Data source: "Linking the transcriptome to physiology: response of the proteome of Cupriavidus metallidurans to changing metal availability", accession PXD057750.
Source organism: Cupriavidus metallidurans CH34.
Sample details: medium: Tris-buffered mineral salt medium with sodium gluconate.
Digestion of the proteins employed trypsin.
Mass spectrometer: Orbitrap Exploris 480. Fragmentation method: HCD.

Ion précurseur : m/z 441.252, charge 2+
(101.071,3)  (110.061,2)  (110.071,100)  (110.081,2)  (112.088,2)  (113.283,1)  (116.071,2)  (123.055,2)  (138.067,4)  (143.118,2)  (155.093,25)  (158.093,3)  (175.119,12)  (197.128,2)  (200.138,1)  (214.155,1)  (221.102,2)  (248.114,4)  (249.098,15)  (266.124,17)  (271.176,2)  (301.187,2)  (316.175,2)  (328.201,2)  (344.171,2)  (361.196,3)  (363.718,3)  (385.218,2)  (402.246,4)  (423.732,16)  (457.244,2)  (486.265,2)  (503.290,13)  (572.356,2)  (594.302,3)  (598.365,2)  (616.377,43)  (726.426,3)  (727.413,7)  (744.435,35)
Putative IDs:
1) HQLTGGIR	very high, 99%
PTMs: none
Chemical formula: C37H64N14O11
Calculated monoisotopic mass: 880.4879 Da
Explained intensity: 79%
Backbone bonds with an ion: 6 of 7
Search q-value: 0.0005
From protein: Inosine-5'-monophosphate dehydrogenase (guaB, Q1LND2)
Species: Cupriavidus metallidurans
Cleavage: one end was not made by the enzyme
Residues whose order the peaks leave open: none
Marked peaks:
- 110.07: imm. H
- 616.38: y6
- 744.44: y7
- 266.12: b2
- 249.10: b2-NH3
- 503.29: y5
- 175.12: y1
- 727.41: y7-NH3
- 402.25: y4
- 248.11: b2-H2O
- 726.43: y7-H2O
- 361.20: b3-H2O
- 158.09: y1-NH3
- 594.30: b6
- 363.72: y7-H2O(2+)
- 101.07: imm. Q
- 598.37: y6-H2O
- 385.22: y4-NH3
- 486.27: y5-NH3
- 112.09: imm. R-NH3
- 271.18: y2-NH3
- 328.20: y3-NH3